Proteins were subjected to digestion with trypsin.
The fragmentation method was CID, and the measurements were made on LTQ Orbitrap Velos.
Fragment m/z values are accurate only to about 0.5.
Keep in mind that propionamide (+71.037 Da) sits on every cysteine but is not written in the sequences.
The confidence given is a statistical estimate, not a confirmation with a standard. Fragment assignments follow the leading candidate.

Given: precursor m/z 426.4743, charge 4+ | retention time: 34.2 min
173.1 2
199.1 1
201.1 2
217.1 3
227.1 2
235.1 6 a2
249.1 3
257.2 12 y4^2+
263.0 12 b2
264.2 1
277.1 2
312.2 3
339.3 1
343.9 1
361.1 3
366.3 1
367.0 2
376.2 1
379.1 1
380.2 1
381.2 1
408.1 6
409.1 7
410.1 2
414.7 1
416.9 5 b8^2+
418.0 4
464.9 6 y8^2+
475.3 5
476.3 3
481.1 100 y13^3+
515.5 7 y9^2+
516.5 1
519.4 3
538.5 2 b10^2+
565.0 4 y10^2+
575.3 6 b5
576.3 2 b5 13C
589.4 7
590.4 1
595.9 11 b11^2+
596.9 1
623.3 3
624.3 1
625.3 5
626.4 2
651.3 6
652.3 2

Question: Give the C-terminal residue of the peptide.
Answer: Lysine (K).

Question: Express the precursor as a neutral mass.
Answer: A neutral mass of 1701.868 Da follows from (m/z − 1.00728) × 4.

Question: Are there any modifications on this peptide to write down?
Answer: No reportable modification.

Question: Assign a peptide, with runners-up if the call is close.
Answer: {"FDPSQVTGDKDPIRK": "near certain, 98%"}

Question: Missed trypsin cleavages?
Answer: The enzyme failed to cut after K10 and R14, giving a count of 2.